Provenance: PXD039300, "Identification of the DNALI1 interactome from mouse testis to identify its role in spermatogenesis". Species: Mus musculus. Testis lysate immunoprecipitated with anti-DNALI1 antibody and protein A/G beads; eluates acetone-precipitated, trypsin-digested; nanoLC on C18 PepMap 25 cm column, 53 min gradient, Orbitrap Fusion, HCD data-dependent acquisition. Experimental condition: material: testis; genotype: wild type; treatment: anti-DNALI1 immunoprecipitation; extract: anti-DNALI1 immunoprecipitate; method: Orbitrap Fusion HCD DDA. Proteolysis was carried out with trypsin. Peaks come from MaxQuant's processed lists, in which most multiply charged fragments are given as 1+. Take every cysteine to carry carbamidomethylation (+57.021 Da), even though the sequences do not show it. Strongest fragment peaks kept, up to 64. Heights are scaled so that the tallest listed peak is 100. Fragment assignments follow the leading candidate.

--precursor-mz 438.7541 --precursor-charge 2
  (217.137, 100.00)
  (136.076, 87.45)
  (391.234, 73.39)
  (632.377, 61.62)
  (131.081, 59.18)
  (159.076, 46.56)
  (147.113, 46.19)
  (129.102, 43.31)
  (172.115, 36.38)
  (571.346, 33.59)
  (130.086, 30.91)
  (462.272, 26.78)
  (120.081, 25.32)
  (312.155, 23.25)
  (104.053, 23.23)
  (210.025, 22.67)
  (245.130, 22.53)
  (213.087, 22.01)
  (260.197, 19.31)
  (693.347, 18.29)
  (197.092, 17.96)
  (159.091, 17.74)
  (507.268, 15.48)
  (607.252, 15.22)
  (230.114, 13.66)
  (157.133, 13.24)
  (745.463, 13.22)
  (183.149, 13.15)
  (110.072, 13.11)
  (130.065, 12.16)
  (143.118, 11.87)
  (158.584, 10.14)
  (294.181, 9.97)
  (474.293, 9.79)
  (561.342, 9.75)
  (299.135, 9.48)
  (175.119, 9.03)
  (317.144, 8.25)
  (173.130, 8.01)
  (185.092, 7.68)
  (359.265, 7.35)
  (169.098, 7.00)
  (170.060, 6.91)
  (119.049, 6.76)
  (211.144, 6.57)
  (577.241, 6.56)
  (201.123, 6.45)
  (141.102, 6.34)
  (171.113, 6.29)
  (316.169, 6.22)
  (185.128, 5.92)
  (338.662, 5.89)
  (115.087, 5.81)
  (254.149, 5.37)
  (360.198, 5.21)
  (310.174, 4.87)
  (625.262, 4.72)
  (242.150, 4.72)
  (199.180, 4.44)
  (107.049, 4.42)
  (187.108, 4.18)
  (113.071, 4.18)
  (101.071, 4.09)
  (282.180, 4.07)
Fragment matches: 147.11 = y1+ +K | 294.18 = y2+ +F | 391.23 = y3+ +P | 462.27 = y4+ +A | 561.34 = y5+ +V | 632.38 = y6+ +A | 745.46 = y7+ +I | 245.13 = b2+ +MI | 316.17 = b3+ +A | 129.10 = y1-H2O+ | 130.09 = y1-NH3+ | 217.14 = a2+ | 242.15 = int AVA | 104.05 = Imm-M | 120.08 = Imm-F
Proposed sequence: MIAVAPFK
Certainty: secure, 99%
Mods: none
Chemical formula: C42H69N9O9S
Theoretical neutral mass: 875.4939 Da
Intensity explained: 42%
Bond coverage: 7 of 7
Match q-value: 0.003
Source protein: Glutathione S-transferase A4 (Gsta4, P24472)
Position in protein: 105-112
Organism: Mus musculus
Neutral mass: 875.494 Da
Residues whose order the peaks leave open: none